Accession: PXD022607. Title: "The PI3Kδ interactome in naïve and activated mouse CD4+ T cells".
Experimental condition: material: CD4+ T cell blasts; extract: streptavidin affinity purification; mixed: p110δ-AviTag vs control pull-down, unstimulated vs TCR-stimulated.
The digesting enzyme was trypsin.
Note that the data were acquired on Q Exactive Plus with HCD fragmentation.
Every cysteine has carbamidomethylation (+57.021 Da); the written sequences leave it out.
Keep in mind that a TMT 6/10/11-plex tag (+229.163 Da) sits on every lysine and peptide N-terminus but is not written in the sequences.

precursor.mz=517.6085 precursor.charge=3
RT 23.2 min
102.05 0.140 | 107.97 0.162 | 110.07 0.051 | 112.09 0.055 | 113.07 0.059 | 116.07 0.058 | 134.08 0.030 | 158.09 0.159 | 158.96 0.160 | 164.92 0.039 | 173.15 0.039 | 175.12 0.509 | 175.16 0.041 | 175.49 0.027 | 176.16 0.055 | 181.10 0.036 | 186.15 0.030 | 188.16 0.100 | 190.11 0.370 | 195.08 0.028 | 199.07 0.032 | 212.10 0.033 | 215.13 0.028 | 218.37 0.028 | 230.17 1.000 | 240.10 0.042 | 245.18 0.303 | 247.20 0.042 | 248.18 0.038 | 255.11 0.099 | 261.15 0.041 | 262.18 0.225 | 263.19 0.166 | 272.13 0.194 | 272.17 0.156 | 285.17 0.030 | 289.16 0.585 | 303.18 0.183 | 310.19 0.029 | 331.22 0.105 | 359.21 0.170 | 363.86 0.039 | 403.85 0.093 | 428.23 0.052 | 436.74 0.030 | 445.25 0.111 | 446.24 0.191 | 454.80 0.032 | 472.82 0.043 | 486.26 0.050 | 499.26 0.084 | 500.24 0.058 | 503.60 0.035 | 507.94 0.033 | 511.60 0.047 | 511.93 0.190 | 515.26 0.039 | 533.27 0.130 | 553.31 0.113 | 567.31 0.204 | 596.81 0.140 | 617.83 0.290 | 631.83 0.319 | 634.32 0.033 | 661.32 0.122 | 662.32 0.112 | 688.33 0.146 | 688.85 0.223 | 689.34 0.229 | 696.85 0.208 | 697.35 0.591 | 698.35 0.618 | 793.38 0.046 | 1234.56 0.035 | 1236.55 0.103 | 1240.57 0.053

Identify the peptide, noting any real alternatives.
ESSENKENR
Posterior probability: 99%

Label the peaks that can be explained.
[(175.12, "y1+"), (289.16, "y2+"), (445.25, "y5++"), (596.81, "y8++"), (359.21, "b1+"), (446.24, "b2+"), (533.27, "b3+"), (662.32, "b4+"), (567.31, "b6++"), (631.83, "b7++"), (688.85, "b8++"), (158.09, "y1-NH3+"), (272.13, "y2-NH3+"), (436.74, "y5-NH3++"), (428.23, "b2-H2O+"), (515.26, "b3-H2O+"), (331.22, "a1+"), (634.32, "a4+"), (511.60, "prec-H2O+++"), (511.93, "prec-NH3+++"), (102.05, "immonium E"), (112.09, "immonium R-NH3"), (230.17, "whole tag")]

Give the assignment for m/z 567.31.
m/z 567.31: b6++, the first 6 residues (ESSENK), charge 2+.

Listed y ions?
y1, y2, y5 and y8.

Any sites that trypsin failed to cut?
1, namely after K6.